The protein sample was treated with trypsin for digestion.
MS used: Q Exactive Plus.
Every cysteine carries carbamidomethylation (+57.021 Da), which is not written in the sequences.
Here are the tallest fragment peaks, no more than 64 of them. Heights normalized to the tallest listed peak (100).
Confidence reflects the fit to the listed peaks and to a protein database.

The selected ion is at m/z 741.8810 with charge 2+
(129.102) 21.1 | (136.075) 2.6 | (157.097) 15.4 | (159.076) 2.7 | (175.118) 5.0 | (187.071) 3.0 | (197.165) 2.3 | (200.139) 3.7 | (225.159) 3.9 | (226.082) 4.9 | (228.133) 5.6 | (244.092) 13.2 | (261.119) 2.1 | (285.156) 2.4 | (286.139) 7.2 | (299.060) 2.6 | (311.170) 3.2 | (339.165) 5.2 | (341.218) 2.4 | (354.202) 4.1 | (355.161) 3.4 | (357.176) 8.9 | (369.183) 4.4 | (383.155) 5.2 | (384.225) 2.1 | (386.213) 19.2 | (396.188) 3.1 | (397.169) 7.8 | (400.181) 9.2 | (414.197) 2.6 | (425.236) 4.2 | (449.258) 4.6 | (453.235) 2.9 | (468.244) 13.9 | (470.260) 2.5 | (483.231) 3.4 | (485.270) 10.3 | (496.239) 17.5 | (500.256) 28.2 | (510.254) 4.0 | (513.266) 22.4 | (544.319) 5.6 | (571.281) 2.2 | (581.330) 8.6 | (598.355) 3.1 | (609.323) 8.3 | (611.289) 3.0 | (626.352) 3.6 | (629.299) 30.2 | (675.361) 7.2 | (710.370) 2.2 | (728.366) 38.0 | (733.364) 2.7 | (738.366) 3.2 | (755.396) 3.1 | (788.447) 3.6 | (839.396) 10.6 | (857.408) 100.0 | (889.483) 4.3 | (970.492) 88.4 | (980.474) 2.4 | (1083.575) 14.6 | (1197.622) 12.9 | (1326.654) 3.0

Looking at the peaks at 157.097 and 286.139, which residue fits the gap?
A difference of 129.042 is observed; it matches glutamate (E), residue mass 129.043.

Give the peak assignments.
175.12 y1 | 386.21 y3 | 500.26 y4 | 629.30 y5 | 728.37 y6 | 857.41 y7 | 970.49 y8 | 1083.58 y9 | 1197.62 y10 | 1326.65 y11 | 157.10 b2 | 286.14 b3 | 400.18 b4 | 513.27 b5 | 626.35 b6 | 755.40 b7 | 369.18 y3-NH3 | 483.23 y4-NH3 | 611.29 y5-H2O | 839.40 y7-H2O | 383.16 b4-NH3 | 496.24 b5-NH3 | 609.32 b6-NH3 | 738.37 b7-NH3 | 129.10 a2 | 485.27 a5 | 598.36 a6 | 733.36 precursor-NH3^2 | 200.14 int(NL-CO) | 226.08 int(EN-H2O) | 228.13 int(NL) | 244.09 int(EN) | 339.17 int(ENL-H2O) | 341.22 int(NLI) | 357.18 int(ENL) | 470.26 int(ENLI)

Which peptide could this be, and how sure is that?
GVENLIEVENPNR (almost certain, 99%)